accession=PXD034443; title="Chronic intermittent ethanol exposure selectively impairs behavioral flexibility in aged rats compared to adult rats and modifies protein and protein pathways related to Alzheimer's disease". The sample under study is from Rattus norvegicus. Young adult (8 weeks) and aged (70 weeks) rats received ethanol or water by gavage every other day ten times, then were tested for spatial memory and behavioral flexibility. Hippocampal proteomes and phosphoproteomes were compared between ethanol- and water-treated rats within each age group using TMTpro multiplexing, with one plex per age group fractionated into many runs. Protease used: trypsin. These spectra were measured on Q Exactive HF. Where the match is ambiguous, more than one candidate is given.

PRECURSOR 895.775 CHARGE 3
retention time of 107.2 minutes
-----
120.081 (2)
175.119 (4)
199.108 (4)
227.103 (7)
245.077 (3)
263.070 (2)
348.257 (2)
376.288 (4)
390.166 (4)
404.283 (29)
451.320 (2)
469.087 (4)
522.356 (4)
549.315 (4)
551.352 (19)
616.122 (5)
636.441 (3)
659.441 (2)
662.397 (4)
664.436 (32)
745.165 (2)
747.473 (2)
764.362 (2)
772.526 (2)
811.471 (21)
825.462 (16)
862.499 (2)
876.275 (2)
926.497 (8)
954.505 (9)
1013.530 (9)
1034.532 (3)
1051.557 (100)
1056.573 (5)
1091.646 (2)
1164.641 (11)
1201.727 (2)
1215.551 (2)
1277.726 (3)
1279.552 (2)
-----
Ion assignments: 120.081 Imm-F | 175.119 y1+ | 199.108 int. PE-CO | 227.103 int. PE | 245.077 int. DE | 263.070 int. M(ox)D | 376.288 a1+ | 390.166 int. PEY | 404.283 b1+ | 469.087 int. DSC(triox)D | 549.315 y4+ | 551.352 b2+ | 636.441 a3+ | 662.397 y5+ | 664.436 b3+ | 747.473 b4-CH4SO+ | 764.362 int. PEYLNF | 811.471 b4+ | 825.462 y6+ | 862.499 b5-CH4SO+ | 926.497 b5+ | 954.505 y7+ | 1013.530 b6+ | 1034.532 y8-NH3+ | 1051.557 y8+ | 1164.641 y9+ | 1215.551 b8-CH4SO+ | 1277.726 y10+ | 1279.552 b8+
First choice: (tmtpro)-VFIM(ox)DSC(triox)DELIPEYLNFIR
Conf.: 85%
Modifications: a TMTpro tag on the N-terminus, oxidation on M4 and trioxidation on C7
Elemental formula: C114[13C]7H186N24[15N]2O38S2
Matched intensity: 91%
Bond coverage: 15 of 18
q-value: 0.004
Protein match: Heat shock protein HSP 90-beta (Hsp90ab1, P34058)
Protein positions: 360-378
Taxon: Rattus norvegicus
Observed mass: 2684.303 Da